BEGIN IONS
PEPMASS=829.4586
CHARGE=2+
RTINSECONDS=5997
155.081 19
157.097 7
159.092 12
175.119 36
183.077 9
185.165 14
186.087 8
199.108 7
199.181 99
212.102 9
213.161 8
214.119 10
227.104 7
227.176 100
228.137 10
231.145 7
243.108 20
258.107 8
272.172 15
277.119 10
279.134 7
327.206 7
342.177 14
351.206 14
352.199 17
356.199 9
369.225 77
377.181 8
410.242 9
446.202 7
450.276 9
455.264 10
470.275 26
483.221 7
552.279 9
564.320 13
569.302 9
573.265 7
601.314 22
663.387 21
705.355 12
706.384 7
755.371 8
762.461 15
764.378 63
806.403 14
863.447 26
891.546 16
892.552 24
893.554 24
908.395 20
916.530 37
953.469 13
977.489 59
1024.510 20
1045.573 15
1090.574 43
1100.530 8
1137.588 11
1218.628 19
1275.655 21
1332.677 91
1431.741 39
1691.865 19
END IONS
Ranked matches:
1) LLVGGQLNVYMTPPR 0.99
Mods: none
Elemental formula: C75H124N20O20S
Precursor error: +0.3 ppm
Matched intensity: 65%
Backbone bonds with an ion: 13 of 14
Neutral mass: 1656.903 Da
Assigned peaks: y1 (175.119); y2 (272.172); y3 (369.225); y4 (470.275); y5 (601.314); y6 (764.378); y7 (863.447); y8 (977.489); y9 (1090.574); y10 (1218.628); y11 (1275.655); y12 (1332.677); y13 (1431.741); b2 (227.176); y3-NH3 (352.199); a2 (199.181); int(VG) (157.097); int(LV-CO) (185.165); int(GQ) (186.087); int(TP) (199.108); int(LV) (213.161); int(NV) (214.119); int(LN) (228.137); int(GGQ) (243.108); int(LNV) (327.206); int(VGGQ) (342.177); int(NVY) (377.181); int(QLNV) (455.264)

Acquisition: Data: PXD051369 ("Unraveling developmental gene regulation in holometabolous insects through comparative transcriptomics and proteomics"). Organism of origin: Bombyx mori. Sample details: material: whole animal; time: egg, freshly laid (white); stage: egg. The sample was digested using trypsin. Mass spectrometer Orbitrap Exploris 480, fragmentation HCD.